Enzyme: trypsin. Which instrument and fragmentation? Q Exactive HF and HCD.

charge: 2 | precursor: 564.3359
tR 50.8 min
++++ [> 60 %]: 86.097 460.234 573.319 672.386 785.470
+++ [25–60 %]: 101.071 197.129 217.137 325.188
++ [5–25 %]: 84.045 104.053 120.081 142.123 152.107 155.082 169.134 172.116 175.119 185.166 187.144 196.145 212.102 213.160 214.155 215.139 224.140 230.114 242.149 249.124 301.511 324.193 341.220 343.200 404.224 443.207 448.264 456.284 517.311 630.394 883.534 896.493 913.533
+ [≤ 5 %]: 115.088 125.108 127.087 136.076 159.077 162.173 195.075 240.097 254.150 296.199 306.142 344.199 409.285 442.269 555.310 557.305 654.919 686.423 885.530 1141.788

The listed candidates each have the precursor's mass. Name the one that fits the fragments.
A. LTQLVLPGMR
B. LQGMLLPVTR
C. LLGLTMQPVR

A.

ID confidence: secure
Peak identities: y1 at 175.119 | y4 at 460.234 | y5 at 573.319 | y6 at 672.386 | y7 at 785.470 | y8 at 913.533 | b2 at 215.139 | b3 at 343.200 | b4 at 456.284 | y4-NH3 at 443.207 | y8-NH3 at 896.493 | b2-H2O at 197.129 | b3-H2O at 325.188 | a2 at 187.144 | internal PG-CO at 127.087 | internal PG at 155.082 | internal LV-CO at 185.166 | internal TQ-H2O at 212.102 | internal LV at 213.160 | internal QL-CO at 214.155 | internal TQ at 230.114 | internal QL at 242.149 | internal QLV at 341.220 | internal TQLV at 442.269 | Imm-Q-NH3 at 84.045 | Imm-L/I at 86.097 | Imm-Q at 101.071 | Imm-M at 104.053